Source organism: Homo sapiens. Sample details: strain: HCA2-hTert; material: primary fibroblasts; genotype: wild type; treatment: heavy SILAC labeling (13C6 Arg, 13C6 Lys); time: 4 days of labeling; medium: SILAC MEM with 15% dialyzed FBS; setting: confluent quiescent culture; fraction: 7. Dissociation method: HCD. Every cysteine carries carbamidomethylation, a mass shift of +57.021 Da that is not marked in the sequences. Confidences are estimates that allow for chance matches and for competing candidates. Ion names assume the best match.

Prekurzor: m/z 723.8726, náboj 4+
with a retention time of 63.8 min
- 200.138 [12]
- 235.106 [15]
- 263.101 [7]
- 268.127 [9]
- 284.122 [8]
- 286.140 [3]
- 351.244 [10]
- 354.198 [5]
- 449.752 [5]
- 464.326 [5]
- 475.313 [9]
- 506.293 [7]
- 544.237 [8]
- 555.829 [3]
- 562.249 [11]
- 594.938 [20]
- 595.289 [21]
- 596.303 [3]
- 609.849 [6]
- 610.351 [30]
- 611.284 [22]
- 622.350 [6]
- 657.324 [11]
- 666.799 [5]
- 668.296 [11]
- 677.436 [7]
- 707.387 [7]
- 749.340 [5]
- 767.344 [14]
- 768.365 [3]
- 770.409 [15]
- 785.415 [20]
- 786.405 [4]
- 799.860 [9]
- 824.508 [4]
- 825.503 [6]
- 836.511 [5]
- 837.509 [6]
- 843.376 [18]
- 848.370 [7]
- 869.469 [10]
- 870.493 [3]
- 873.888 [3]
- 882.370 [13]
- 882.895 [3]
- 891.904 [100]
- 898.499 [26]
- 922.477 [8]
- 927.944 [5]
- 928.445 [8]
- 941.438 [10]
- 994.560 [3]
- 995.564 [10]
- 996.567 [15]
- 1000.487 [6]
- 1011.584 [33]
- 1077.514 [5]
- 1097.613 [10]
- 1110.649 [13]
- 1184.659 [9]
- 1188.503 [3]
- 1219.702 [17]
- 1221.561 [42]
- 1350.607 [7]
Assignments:
- 235.11: DF-CO internal
- 263.10: DF internal
- 268.13: PST-H2O internal
- 284.12: PGE internal
- 286.14: PST internal
- 449.75: b8++
- 506.29: b9++
- 544.24: PPGEY internal
- 555.83: b10++
- 562.25: PSTFE internal
- 594.94: y15+++
- 611.28: y10++
- 622.35: b6
- 657.32: PPGEYI internal
- 666.80: y11-H2O++
- 749.34: y12++
- 767.34: y6
- 785.42: b7
- 799.86: y13++
- 843.38: y14++
- 882.37: y7
- 882.90: y15-H2O++
- 891.90: y15++
- 898.50: b8
- 941.44: y16++
- 994.56: b9-NH3
- 1011.58: b9
- 1110.65: b10
- 1221.56: y10
- 1350.61: y11
Likeliest peptide: KLPPGEYILVPSTFEPNKDGDFCIR
Confidence in the match: firm
Modified residues: only the fixed ones; Chemical formula: C132H202N32O39S; Calculated mass: 2891.4528 Da; Precursor error: +2.9 ppm; Matched intensity: 62%; Bond coverage: 12 of 24; Protein: Calpain-2 catalytic subunit (CAPN2, P17655); Location: 476-500; Species: Homo sapiens; Residues the ladder does not order: K1-E6, P16-K18, G20-R25